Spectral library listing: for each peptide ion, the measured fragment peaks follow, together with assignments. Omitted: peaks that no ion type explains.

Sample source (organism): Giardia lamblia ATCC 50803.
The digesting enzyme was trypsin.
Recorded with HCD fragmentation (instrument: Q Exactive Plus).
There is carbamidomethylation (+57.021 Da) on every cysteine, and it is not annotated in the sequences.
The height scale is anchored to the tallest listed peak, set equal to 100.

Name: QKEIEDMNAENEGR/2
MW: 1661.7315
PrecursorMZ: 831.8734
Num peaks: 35
175.119 5 y1
232.140 16 y2
239.150 38 b2-H2O
240.134 34 b2-NH3
257.160 6 b2
361.184 5 y3
368.192 8 b3-H2O
369.176 20 b3-NH3
386.203 23 b3
475.226 14 y4
481.278 6 b4-H2O
482.261 18 b4-NH3
499.289 5 b4
500.272 19 internal-KEIE
604.268 8 y5
610.320 6 b5-H2O
611.308 7 b5-NH3
628.331 7 b5
675.305 15 y6
725.347 6 b6-H2O
767.839 7 y13++
768.343 8 y13++ isotope
789.348 20 y7
822.868 74 parent-H2O++
823.365 100 parent-NH3++
920.388 30 y8
971.420 3 b8-NH3
1035.416 34 y9
1146.449 3 y10-H2O
1147.451 4 y10-H2O isotope
1164.459 46 y10
1277.542 30 y11
1388.572 7 y12-H2O
1389.552 4 y12-NH3
1406.586 35 y12
ID confidence: 99%

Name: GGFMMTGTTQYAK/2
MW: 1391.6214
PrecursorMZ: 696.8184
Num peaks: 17
101.071 9 Q immonium
104.053 12 M immonium
120.081 100 F immonium
129.102 26 y1-H2O
130.086 13 y1-NH3
136.076 25 Y immonium
147.113 26 y1
200.141 7 y2-H2O
201.123 7 y2-NH3
218.150 6 y2
262.118 47 b3
381.211 7 y3
393.159 9 b4
768.390 24 y7
869.436 35 y8
1000.477 23 y9
1131.517 7 y10
ID confidence: 99%

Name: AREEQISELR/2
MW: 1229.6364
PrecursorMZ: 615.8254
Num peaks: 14
86.097 21 L/I immonium
175.119 36 y1
211.119 17 b2-NH3
271.176 9 y2-NH3
288.203 100 y2
486.230 12 b4
504.276 10 y4
606.820 11 parent-H2O++
607.319 12 parent-H2O++ isotope
745.420 10 y6
915.452 12 a8
943.449 57 b8
1003.507 16 y8
1056.537 9 b9
ID confidence: 99%

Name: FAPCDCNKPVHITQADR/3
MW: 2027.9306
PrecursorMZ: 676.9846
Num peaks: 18
175.119 20 y1
191.118 25 a2
219.113 10 b2
373.117 5 internal-PCD
420.720 9 y7++
518.781 6 y9++
571.930 4 y14+++
572.268 6 y14+++ isotope
590.291 20 y5
604.283 100 y15+++
627.960 8 y16+++
703.374 15 y6
719.864 7 y12++
775.284 6 internal-PCDCNK
777.380 14 y13++
857.395 19 y14++
905.920 34 y15++
1036.554 19 y9
ID confidence: 99%

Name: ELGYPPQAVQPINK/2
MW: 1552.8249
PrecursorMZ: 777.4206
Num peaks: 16
129.102 43 y1-H2O
130.086 13 y1-NH3
136.076 88 Y immonium
147.113 24 y1
215.139 23 a2
225.123 21 b2-H2O
243.133 14 b2
261.156 18 y2
282.145 8 b3-H2O
300.155 30 b3
471.294 22 y4
497.787 17 y9++
546.314 100 y10++
621.336 20 internal-PPQAVQ
994.573 17 y9
1091.620 73 y10
ID confidence: 99%